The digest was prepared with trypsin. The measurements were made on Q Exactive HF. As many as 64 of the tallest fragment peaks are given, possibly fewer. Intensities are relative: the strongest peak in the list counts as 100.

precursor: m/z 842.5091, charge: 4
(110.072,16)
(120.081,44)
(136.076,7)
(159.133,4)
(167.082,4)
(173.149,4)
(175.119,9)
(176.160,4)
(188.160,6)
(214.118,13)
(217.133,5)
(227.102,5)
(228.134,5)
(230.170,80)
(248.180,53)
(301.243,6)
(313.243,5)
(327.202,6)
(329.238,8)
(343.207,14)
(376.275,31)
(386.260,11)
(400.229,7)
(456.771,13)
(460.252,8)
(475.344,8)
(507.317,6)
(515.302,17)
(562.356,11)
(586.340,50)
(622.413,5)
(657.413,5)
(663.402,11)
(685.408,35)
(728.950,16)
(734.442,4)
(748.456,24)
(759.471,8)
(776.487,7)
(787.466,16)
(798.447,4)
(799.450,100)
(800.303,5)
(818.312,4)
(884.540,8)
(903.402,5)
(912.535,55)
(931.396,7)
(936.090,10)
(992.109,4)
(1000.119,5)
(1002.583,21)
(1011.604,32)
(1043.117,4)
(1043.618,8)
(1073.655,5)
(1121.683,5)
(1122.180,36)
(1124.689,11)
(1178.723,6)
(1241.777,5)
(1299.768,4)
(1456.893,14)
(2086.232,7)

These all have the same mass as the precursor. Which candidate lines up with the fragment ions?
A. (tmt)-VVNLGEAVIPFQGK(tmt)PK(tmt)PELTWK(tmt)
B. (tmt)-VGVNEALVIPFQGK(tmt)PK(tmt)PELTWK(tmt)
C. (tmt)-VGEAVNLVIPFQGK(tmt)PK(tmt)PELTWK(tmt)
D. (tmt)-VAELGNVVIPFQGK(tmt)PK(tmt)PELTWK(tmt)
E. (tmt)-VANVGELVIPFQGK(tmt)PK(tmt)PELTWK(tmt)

C.

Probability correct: 99%
Peak labels:
ion	m/z
y1	376.275
y2	562.356
y3	663.402
y4	776.487
y6	1002.583
y8	1456.893
y8 2+	728.950
y10 2+	936.090
y11 2+	1000.119
y12 2+	1073.655
y13 2+	1122.180
y13 3+	748.456
y14 2+	1178.723
b1	329.238
b2	386.260
b3	515.302
b4	586.340
b5	685.408
b6	799.450
b7	912.535
b8	1011.604
b9	1124.689
a1	301.243
a5	657.413
a7	884.540
internal VN	214.118
internal PE	227.102
internal NL	228.134
internal VNL	327.202
internal PFQGK(tmt)	787.466
immonium F	120.081
whole tag	230.170